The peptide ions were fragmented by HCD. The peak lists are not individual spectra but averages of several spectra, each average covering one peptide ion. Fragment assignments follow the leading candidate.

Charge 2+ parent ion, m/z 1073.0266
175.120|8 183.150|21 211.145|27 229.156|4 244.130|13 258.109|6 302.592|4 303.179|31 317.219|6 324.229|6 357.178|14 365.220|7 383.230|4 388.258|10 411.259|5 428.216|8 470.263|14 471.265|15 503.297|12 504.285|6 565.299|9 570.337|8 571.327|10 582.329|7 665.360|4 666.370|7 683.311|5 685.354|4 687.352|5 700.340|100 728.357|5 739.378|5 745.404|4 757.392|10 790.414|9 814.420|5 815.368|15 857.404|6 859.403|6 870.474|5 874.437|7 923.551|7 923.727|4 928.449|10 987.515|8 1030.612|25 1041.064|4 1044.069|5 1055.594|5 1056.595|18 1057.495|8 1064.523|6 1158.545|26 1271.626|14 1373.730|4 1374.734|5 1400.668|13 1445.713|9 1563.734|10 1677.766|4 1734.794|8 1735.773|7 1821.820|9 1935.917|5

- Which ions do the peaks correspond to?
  [(700.340, "y6"), (303.179, "y2"), (211.145, "b2"), (1158.545, "y10"), (183.150, "a2"), (815.368, "y7"), (1271.626, "y11"), (1400.668, "y12"), (928.449, "y8"), (1563.734, "y13"), (1821.820, "y16"), (565.299, "b6-NH3"), (1445.713, "b13"), (987.515, "b9"), (1057.495, "y9"), (1734.794, "y15"), (175.120, "y1"), (874.437, "b8"), (1735.773, "y15 iso1"), (582.329, "b6"), (324.229, "b3"), (857.404, "b8-NH3"), (859.403, "y15-NH3++"), (1064.523, "precursor-NH3++"), (683.311, "y6-NH3"), (411.259, "b4"), (728.357, "b7-NH3"), (745.404, "b7"), (1677.766, "y14")]

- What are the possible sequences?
  PLLSGNYEITELDPANDQR
Est. probability: 0.99

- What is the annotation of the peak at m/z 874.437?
  The signal at m/z 874.437 corresponds to b8, namely the first 8 residues (PLLSGNYE), charge 1+.